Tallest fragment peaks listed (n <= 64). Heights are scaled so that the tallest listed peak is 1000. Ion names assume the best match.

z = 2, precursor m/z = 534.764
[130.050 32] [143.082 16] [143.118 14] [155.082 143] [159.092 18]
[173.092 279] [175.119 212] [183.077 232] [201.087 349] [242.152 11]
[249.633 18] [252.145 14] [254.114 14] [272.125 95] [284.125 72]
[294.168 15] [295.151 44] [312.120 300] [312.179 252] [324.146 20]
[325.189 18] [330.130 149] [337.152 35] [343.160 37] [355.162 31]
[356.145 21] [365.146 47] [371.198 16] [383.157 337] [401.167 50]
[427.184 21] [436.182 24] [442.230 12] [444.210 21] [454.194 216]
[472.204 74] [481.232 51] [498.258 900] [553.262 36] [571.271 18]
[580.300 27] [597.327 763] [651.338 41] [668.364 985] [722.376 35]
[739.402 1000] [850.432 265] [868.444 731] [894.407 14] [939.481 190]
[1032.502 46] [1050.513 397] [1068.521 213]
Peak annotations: 143.082 -> int(AA) | 159.092 -> immonium W | 173.092 -> a2 | 175.119 -> y1 | 183.077 -> b2-H2O | 201.087 -> b2 | 242.152 -> int(AAV) | 254.114 -> int(AEA-H2O) | 272.125 -> int(AEA) | 294.168 -> y2-H2O | 295.151 -> y2-NH3 | 312.120 -> b3-H2O | 312.179 -> y2 | 324.146 -> int(WH) | 330.130 -> b3 | 343.160 -> int(AEAA) | 383.157 -> b4-H2O | 401.167 -> b4 | 444.210 -> a5 | 454.194 -> b5-H2O | 472.204 -> b5 | 481.232 -> y3-NH3 | 498.258 -> y3 | 553.262 -> b6-H2O | 571.271 -> b6 | 580.300 -> y4-NH3 | 597.327 -> y4 | 651.338 -> y5-NH3 | 668.364 -> y5 | 722.376 -> y6-NH3 | 739.402 -> y6 | 850.432 -> y7-H2O | 868.444 -> y7 | 894.407 -> b8 | 939.481 -> y8 | 1068.521 -> p
Best hit: EAEAAVWHR (0.99)
Mods: none | Theoretical neutral mass: 1067.5148 Da | Matched intensity: 89% | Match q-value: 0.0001 | Protein match: Pyruvate kinase (LOC113500423, A0A7E5W8P4) | Protein positions: 389-397 | Observed mass: 1067.513 Da | Order taken from the database: none

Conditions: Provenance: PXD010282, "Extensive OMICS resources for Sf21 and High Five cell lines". The study covers Spodoptera frugiperda and Trichoplusia ni. Conditions of this sample: strain: High Five; material: cells; extract: tryptic peptides, high pH reversed-phase prefractionated; method: MaxQuant Andromeda peak list, HCD FTMS. Proteolytic enzyme: trypsin. Where isotope peaks gave a fragment's charge, it was converted to its singly charged m/z.